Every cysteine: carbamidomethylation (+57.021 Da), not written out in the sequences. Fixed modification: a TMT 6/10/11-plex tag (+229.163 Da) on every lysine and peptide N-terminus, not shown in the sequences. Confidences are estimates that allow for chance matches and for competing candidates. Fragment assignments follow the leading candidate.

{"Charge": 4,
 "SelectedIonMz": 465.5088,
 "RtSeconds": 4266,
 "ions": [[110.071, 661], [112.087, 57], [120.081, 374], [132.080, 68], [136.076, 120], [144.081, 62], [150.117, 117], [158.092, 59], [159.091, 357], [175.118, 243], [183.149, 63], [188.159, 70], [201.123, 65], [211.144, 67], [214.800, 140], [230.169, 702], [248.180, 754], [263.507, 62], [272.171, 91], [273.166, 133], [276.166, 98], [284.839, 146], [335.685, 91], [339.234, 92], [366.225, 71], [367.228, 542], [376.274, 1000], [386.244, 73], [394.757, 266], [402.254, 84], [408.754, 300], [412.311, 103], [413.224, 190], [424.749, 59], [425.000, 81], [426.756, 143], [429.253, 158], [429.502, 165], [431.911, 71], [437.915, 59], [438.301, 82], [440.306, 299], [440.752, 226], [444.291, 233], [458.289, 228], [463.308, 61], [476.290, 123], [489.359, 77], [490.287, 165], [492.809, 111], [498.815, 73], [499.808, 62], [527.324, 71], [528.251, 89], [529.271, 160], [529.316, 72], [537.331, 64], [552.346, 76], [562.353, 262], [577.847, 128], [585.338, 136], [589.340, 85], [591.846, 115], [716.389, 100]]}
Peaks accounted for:
- y1, 376.274
- y2, 562.353
- b3++, 335.685
- b5++, 440.752
- b6++, 490.287
- y2-NH3++, 273.166
- y4-NH3, 716.389
- Imm-H, 110.071
- Imm-R-NH3, 112.087
- Imm-W, 159.091
- whole tag, 230.169
Sequence: M(+15.99)RHPLVM(+15.99)GNWK (prob. 95%)
Modifications: oxidation on M1 and oxidation on M7
Formula: C77[13C]8H137N21[15N]2O19S2
Theoretical neutral mass: 1858.0112 Da
Precursor mass error: -2.7 ppm
Matched intensity: 34%
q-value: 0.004
Precursor neutral mass: 1858.006 Da

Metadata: Cleaved with trypsin.